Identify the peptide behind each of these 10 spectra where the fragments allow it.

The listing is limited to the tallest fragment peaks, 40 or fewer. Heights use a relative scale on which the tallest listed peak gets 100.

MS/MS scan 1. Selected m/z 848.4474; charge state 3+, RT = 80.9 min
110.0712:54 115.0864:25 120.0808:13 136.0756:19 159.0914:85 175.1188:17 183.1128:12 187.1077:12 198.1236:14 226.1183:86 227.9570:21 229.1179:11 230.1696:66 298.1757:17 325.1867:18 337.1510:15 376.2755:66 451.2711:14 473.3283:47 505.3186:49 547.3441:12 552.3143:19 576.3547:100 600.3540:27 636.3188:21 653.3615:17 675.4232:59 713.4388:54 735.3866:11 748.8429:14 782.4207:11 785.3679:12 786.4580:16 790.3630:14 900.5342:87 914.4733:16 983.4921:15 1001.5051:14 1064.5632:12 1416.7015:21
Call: TTLVHTFNSWLDVEPQVAEK[TMT6plex]
Posterior probability: 0.90
Peak assignments: 576.3547: y3, 900.5342: y6, 226.1183: int PQ, 159.0914: imm(W), 230.1696: cleaved tag, 376.2755: y1, 675.4232: y4, 110.0712: imm(H), 505.3186: y2, 552.3143: b5, 325.1867: int PQV, 653.3615: b6, 298.1757: b3-18, 914.4733: b8, 786.4580: y5-17, 983.4921: b9-18, 198.1236: int PQ-28, 1001.5051: b9, 120.0808: imm(F), 782.4207: b7-18, 229.1179: int LD

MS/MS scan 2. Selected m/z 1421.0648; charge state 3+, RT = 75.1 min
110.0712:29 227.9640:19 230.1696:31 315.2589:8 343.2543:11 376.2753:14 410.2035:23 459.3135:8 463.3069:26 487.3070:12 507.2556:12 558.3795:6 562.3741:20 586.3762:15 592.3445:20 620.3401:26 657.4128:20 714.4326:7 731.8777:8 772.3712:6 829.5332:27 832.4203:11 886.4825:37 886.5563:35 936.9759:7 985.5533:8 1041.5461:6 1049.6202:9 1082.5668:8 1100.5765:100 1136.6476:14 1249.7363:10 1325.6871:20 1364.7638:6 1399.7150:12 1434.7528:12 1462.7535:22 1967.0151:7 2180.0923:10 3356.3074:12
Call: [TMT6plex]-IGSVAGGDVDPQHPPTNPIPDSLDTGEDLSYGPGIVSK[TMT6plex] isolated at M+1
Posterior probability: 0.99
Peak assignments: 1100.5765: b10, 886.4825: b8, 886.5563: y7, 230.1696: cleaved tag, 110.0712: imm(H), 829.5332: y6, 463.3069: y2, 620.3401: int PPTNPI, 410.2035: int PPTN, 1462.7535: b13, 562.3741: y3, 657.4128: b5, 1325.6871: b12, 586.3762: b4, 1136.6476: y9, 376.2753: y1, 507.2556: int PPTNP, 1399.7150: y25^2, 487.3070: b3, 1434.7528: a13, 343.2543: b1, 1249.7363: y10, 1049.6202: y8, 315.2589: a1, 459.3135: a3, 731.8777: b13^2, 985.5533: b9, 1082.5668: b10-18, 714.4326: b6, 1967.0151: y17, 1041.5461: b19^2, 558.3795: a4, 1364.7638: y11

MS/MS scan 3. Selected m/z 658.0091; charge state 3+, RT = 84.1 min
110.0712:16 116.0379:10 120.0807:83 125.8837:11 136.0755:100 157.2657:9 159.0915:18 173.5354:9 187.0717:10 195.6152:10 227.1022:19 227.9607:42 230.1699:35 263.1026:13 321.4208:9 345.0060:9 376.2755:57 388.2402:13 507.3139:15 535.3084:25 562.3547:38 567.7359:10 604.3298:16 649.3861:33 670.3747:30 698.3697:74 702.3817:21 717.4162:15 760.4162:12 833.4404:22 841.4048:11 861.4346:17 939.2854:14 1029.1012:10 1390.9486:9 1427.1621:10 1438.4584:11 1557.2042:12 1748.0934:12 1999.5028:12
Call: [TMT6plex]-GTFYYFDAQSWK[TMT6plex] isolated at M+1
Posterior probability: 0.99
Peak assignments: 136.0755: imm(Y), 120.0807: imm(F), 698.3697: b4, 376.2755: y1, 562.3547: y2, 230.1699: cleaved tag, 649.3861: y3, 670.3747: a4, 535.3084: b3, 833.4404: a5, 159.0915: imm(W), 861.4346: b5, 507.3139: a3, 263.1026: int FD, 388.2402: b2, 760.4162: y4-17, 187.0717: int DA

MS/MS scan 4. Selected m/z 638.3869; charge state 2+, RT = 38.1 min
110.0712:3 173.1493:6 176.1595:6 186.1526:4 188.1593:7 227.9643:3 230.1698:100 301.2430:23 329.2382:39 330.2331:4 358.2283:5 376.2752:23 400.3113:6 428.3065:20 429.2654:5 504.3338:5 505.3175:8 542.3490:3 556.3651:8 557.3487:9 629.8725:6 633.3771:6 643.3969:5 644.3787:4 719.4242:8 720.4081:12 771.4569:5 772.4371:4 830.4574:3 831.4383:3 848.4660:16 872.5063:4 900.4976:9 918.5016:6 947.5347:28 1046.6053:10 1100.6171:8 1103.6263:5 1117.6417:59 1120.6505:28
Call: [TMT6plex]-VVQSQQ[Deamidated]K[TMT6plex]
Posterior probability: 0.75
Other candidates: [TMT6plex]-VVQSQ[Deamidated]QK[TMT6plex] [0.25]
Peak assignments (top candidate): 230.1698: cleaved tag, 329.2382: b1, 947.5347: y6, 301.2430: a1, 376.2752: y1, 428.3065: b2, 848.4660: y5, 720.4081: y4, 900.4976: b6, 556.3651: b3, 505.3175: y2, 629.8725: precursor-17^2, 633.3771: y3, 400.3113: a2, 643.3969: b4, 771.4569: b5, 872.5063: a6, 831.4383: y5-17, 830.4574: y5-18

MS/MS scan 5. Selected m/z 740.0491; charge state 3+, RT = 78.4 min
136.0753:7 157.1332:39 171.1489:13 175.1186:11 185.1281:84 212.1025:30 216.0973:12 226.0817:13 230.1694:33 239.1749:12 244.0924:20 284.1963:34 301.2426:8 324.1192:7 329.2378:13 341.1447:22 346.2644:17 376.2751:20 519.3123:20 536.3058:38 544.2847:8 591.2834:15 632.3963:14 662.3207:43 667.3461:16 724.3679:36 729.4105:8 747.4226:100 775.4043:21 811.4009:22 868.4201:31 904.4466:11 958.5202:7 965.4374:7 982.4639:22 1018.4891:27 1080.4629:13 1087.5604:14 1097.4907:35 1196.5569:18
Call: [TMT6plex]-VW[Trp->Kynurenin]LDPNEINEIANTNSR
Posterior probability: 0.90
Peak assignments: 747.4226: b4, 662.3207: y6, 230.1694: cleaved tag, 1018.4891: y9, 341.1447: int PNE, 775.4043: y7, 519.3123: b2, 591.2834: y5, 632.3963: b3, 1087.5604: b7, 329.2378: b1, 175.1186: y1, 904.4466: y8, 301.2426: a1, 729.4105: b4-18, 958.5202: b6

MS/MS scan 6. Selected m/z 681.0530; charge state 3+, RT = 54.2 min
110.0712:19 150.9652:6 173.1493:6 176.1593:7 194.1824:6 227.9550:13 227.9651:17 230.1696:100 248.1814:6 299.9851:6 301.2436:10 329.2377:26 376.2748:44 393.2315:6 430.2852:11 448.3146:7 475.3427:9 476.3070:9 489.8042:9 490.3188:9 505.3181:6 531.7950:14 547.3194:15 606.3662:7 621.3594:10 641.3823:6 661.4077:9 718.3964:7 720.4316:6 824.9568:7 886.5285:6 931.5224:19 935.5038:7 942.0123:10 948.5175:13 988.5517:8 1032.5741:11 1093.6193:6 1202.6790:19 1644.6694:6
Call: [TMT6plex]-YIK[TMT6plex]DN[Deamidated]GGIDTEK[TMT6plex]
Posterior probability: 0.99
Peak assignments: 230.1696: cleaved tag, 376.2748: y1, 547.3194: b5^2, 948.5175: y7, 489.8042: b4^2, 718.3964: b9^2, 824.9568: y11^2, 606.3662: y3, 505.3181: y2, 393.2315: b1, 1093.6193: b5

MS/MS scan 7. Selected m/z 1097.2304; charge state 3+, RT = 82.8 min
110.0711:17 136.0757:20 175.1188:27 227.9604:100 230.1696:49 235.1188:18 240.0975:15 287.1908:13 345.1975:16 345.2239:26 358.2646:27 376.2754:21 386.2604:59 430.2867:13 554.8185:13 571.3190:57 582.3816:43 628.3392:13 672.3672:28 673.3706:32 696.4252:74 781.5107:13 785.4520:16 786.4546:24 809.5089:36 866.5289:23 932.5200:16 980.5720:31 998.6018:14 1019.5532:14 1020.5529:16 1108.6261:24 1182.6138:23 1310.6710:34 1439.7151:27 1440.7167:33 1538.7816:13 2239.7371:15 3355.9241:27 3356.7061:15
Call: [TMT6plex]-GVPVNIGNQQQEEQVEGAYSFITPEGLR isolated at M+1
Posterior probability: 0.98
Peak assignments: 696.4252: b5, 386.2604: b2, 571.3190: y5, 230.1696: cleaved tag, 582.3816: b4, 809.5089: b6, 1310.6710: y12, 1440.7167: y13 iso1, 673.3706: y6 iso1, 980.5720: b8, 672.3672: y6, 175.1188: y1, 1439.7151: y13, 358.2646: a2, 345.2239: y3, 1108.6261: b9, 786.4546: y7 iso1, 1182.6138: y10, 866.5289: b7, 136.0757: imm(Y), 1020.5529: y9 iso1, 932.5200: y8, 785.4520: y7, 1019.5532: y9, 781.5107: a6, 1538.7816: y14, 287.1908: b1

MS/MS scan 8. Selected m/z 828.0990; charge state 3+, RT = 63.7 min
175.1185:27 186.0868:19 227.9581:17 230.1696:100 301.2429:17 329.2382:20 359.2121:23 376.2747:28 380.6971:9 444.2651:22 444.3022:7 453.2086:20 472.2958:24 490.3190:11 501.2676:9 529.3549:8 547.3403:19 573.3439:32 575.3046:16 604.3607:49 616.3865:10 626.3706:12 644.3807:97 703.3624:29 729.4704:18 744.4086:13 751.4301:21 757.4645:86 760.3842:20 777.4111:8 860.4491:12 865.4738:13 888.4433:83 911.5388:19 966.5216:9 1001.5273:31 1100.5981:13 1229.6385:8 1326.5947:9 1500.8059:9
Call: [TMT6plex]-VDMQGQIVEQGTTNFGGNK[TMT6plex] isolated at M+1
Posterior probability: 0.99
Peak assignments: 230.1696: cleaved tag, 888.4433: b6, 604.3607: y4, 1001.5273: b7, 703.3624: b4, 376.2747: y1, 444.2651: b2, 751.4301: y5, 329.2382: b1, 760.3842: b5, 186.0868: int QG, 547.3403: y3, 301.2429: a1, 575.3046: b3, 865.4738: y6, 1100.5981: b8, 860.4491: a6, 490.3190: y2, 966.5216: y7, 1229.6385: b9

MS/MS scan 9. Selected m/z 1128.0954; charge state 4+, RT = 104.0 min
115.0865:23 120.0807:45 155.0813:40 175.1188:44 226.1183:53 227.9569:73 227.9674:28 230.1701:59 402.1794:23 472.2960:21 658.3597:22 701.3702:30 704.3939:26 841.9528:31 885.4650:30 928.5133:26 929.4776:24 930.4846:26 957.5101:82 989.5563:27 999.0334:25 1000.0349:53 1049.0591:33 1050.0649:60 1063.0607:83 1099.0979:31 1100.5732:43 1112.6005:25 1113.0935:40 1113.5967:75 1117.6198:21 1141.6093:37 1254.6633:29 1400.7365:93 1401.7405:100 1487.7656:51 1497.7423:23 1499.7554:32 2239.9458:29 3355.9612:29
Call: [TMT6plex]-LEGELADMRPILDSINQVGPQLC[Carbamidomethyl]QLSPGEGAATIESIVTR isolated at M+2
Posterior probability: 0.90
Peak assignments: 1401.7405: y14 iso1, 1400.7365: y14, 1063.0607: b17^2, 957.5101: b7, 1113.5967: b18^2 iso2, 230.1701: cleaved tag, 1487.7656: y15, 175.1188: y1, 1113.0935: b18^2 iso1, 841.9528: b13^2, 885.4650: b14^2, 989.5563: y9, 704.3939: y6, 1112.6005: b18^2, 999.0334: b16^2, 402.1794: int QLC[Carbamidomethyl], 658.3597: b4, 1117.6198: y11, 472.2960: b2

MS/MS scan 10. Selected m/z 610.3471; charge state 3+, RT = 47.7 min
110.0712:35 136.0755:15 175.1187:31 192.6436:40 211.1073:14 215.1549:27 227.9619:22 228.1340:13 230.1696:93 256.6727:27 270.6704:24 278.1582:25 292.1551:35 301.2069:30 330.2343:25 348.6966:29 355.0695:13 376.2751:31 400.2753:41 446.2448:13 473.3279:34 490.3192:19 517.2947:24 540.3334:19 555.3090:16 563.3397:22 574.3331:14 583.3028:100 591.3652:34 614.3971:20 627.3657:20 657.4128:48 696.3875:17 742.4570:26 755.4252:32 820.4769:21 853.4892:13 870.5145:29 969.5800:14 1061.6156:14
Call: [TMT6plex]-ESHILQSNVTNK[TMT6plex] isolated at M+1
Posterior probability: 0.65
Other candidates: [TMT6plex]-ESHILQSN[Deamidated]VTNK[TMT6plex] [0.15]; [TMT6plex]-ESHILQ[Deamidated]SNVTNK[TMT6plex] [0.05]
Peak assignments (top candidate): 583.3028: b3, 230.1696: cleaved tag, 292.1551: b3^2, 110.0712: imm(H), 591.3652: y3, 376.2751: y1, 348.6966: b4^2, 490.3192: y2, 696.3875: b4, 555.3090: a3, 574.3331: y3-17, 446.2448: b2

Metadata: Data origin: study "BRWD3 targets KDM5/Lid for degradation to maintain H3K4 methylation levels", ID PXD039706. Sample organism: Drosophila melanogaster. Sample conditions: material: embryos; time: 18-24 h after egg laying; extract: anti-HA immunoprecipitation; mixed conditions: BRWD3-HA IP and Oregon-R control IP, 3 replicates each. Proteolytic enzyme: trypsin. Acquisition: HCD on Orbitrap Fusion.